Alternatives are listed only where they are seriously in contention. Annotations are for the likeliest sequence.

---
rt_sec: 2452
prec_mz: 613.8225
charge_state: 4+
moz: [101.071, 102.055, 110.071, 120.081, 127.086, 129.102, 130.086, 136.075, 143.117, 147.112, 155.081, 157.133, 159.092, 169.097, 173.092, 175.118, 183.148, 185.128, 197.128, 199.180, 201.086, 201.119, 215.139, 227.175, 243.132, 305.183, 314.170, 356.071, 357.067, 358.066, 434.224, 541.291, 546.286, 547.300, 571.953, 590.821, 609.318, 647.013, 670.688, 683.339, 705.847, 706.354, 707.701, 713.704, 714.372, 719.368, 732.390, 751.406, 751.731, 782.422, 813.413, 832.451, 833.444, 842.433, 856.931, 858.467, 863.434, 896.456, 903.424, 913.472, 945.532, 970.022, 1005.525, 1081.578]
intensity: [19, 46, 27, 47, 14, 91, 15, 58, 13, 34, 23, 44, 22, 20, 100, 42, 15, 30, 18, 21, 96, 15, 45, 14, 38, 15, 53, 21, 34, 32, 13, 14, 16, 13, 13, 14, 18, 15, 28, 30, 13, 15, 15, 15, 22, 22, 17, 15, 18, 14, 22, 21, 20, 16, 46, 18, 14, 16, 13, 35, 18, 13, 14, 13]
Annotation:
  175.12 y_1 +R
  546.29 y_4 +ELE
  683.34 y_5 +H
  782.42 y_6 +V
  896.46 y_7 +N
  1081.58 y_9 +GK
  541.29 y_9++
  590.82 y_10++ +V
  705.85 y_12++ +DD
  813.41 y_14++ +SK
  856.93 y_15++ +S
  913.47 y_16++ +L
  609.32 y_16+++
  970.02 y_17++ +L
  647.01 y_17+++
  1005.53 y_18++ +A
  670.69 y_18+++
  713.70 y_19+++ +E
  751.41 y_20+++ +L
  201.09 b_2 +AE
  314.17 b_3 +L
  706.35 b_14-NH3++
  173.09 a_2
  157.13 internal AL-CO
  185.13 internal AL
  199.18 internal LL-CO
  215.14 internal EL-CO
  227.18 internal LL
  243.13 internal EL
  102.06 E immonium
  110.07 H immonium
Plausible peptides:
- AELEALLSSKDDVGKNVHELER	0.99
Modified residues: none | Elemental formula: C104H174N30O38 | Calculated monoisotopic mass: 2451.2605 Da | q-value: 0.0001 | Protein: Myosin-14 (Myh14, Q6URW6) | Position in protein: 1532-1553 | Organism: Mus musculus | Order taken from the database: A1-E2, S9-K10, G14-K15, E19-E21

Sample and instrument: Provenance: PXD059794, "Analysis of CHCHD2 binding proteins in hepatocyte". The sample material stems from Mus musculus. The sample: material: primary hepatocytes; genotype: overexpression of human CHCHD2 (adenovirus); extract: co-immunoprecipitation eluate. The protease used was trypsin. Measured on Q Exactive HF.